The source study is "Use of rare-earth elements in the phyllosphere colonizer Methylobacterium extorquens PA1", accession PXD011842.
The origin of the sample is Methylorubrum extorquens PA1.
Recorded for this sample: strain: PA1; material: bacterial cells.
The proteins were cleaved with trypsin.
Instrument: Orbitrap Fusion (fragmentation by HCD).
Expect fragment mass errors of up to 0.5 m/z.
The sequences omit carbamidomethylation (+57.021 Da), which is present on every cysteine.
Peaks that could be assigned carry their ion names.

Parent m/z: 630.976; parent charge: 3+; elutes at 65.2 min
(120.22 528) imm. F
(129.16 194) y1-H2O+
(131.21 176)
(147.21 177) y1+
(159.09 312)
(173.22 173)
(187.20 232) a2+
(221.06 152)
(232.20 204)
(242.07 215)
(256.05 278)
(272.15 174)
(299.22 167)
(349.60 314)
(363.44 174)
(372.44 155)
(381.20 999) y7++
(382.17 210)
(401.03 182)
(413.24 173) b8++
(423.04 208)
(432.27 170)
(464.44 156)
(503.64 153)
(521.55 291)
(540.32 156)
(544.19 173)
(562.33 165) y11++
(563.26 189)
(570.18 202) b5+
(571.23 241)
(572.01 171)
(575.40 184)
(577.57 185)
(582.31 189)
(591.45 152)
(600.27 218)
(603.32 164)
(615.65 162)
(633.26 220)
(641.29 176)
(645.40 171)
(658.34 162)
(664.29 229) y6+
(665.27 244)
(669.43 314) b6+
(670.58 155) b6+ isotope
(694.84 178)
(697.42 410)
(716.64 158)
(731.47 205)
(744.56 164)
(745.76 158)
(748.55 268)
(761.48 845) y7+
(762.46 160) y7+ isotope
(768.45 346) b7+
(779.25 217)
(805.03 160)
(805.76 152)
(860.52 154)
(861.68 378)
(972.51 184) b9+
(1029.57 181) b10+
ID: DVSHMVVGFGTPGEAM[+15.9949]LK
Confidence: near certain
Modifications: oxidation on M16; Chemical formula: C82H131N21O26S2; Theoretical neutral mass: 1889.9016 Da; Matched intensity: 35%; Bond coverage: 9 of 17; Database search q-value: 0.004; Precursor neutral mass: 1889.906 Da